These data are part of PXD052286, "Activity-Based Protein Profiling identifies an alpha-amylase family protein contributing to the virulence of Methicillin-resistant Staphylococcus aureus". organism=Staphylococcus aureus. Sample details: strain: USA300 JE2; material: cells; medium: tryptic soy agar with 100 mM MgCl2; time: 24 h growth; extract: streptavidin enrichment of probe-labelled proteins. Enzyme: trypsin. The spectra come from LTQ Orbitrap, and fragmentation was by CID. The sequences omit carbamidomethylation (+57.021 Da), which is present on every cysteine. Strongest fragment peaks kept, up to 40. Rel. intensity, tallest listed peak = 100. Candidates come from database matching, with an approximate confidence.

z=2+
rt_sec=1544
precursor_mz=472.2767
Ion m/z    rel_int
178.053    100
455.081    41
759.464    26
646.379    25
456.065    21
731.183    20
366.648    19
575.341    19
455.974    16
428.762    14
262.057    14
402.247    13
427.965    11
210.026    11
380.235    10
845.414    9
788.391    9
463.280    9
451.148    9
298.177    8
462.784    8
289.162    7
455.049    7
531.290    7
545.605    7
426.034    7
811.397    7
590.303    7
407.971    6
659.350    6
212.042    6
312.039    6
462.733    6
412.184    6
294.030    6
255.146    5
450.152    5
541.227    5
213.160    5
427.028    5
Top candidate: SPLAEISVK
Match confidence: 99%
Cleavages seen: 4 of 8
Species: Staphylococcus aureus
Order taken from the database: E5-K9
Identified fragments: {"298.177": "b3", "380.235": "y7++", "428.762": "y8++", "575.341": "y5", "646.379": "y6", "759.464": "y7"}